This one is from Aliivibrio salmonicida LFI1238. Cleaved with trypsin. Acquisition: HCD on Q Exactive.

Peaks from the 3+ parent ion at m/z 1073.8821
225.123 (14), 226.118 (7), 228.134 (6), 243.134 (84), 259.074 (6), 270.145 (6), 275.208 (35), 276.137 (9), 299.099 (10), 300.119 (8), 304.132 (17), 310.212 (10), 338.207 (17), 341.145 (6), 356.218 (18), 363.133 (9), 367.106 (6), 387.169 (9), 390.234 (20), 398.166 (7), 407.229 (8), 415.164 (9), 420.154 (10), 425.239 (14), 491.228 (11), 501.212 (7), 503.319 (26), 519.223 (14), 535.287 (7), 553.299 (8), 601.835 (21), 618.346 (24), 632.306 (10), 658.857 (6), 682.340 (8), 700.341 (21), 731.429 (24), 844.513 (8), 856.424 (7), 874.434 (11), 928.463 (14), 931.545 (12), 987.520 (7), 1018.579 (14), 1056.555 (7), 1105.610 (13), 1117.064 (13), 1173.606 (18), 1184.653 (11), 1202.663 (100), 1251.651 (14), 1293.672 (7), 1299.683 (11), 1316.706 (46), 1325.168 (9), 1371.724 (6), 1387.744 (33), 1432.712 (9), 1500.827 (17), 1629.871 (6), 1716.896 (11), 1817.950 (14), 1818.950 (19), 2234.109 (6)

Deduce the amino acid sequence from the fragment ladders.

Neutral precursor mass: 3218.624 Da, from m/z 1073.8821 at charge 3+.

y ions: C-terminus first, starting mass water plus a proton (19.018):
y2 275.208: +256.190 = tentatively K + K
y3 390.234: +115.026 = D
y4 503.319: +113.085 = L/I
y5 618.346: +115.027 = D
y6 731.429: +113.083 = L/I
y7 844.513: +113.084 = L/I
y8 931.545: +87.032 = S
y9 1018.579: +87.034 = S
y10 1105.610: +87.031 = S
y11 1202.663: +97.053 = P
y12 1316.706: +114.043 = N
y13 1387.744: +71.038 = A
y14 1500.827: +113.083 = L/I
y15 1629.871: +129.044 = E
y16 1716.896: +87.025 = S
y17 1817.950: +101.054 = T
Spacing between the final y ion and MH+: 1401.68 = an unresolved gap

Series: b; read from: N-terminus; start: a proton (1.007):
b2 243.134: +242.127 = a gap (could be E + L/I, or K + N, in either order)
b3 356.218: +113.084 = L/I
b? 874.434: +518.216 = an unresolved gap
b? 987.520: +113.086 = L/I

b 987.520 plus y 1817.950 differs from the neutral mass plus two protons by 415.17 = an unresolved gap

Combined: <242.127>L<518.216>L<415.17>TSELANPSSSLLDLD<256.190>. These steps give only the mass of each gap. Mass does not tell L from I, so L stands for either.

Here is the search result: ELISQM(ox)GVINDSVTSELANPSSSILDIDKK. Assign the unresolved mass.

- EL: calculated 242.127, observed 242.127
- SQM(ox)GV: calculated 518.216, observed 518.216
- NDSV: calculated 415.170, observed 415.17
- KK: calculated 256.190, observed 256.190
The peptide's calculated mass is 3218.623 Da.

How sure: 99%
Matched peaks: 225.123 b2-18 | 228.134 internal IN | 243.134 b2 | 275.208 y2 | 304.132 internal M(ox)GV | 338.207 b3-18 | 356.218 b3 | 363.133 internal SQM(ox) | 390.234 y3 | 420.154 internal SQM(ox)G | 425.239 b4-18 | 503.319 y4 | 601.835 y11^2+ | 618.346 y5 | 658.857 y12^2+ | 731.429 y6 | 844.513 y7 | 856.424 b8-18 | 874.434 b8 | 931.545 y8 | 987.520 b9 | 1018.579 y9 | 1105.610 y10 | 1117.064 y21^2+ | 1173.606 y22^2+ | 1184.653 y11-18 | 1202.663 y11 | 1251.651 y24^2+ | 1299.683 y12-17 | 1316.706 y12 | 1325.168 y25^2+ | 1387.744 y13 | 1432.712 y27^2+ | 1500.827 y14 | 1629.871 y15 | 1716.896 y16 | 1817.950 y17 | 1818.950 y17 isotope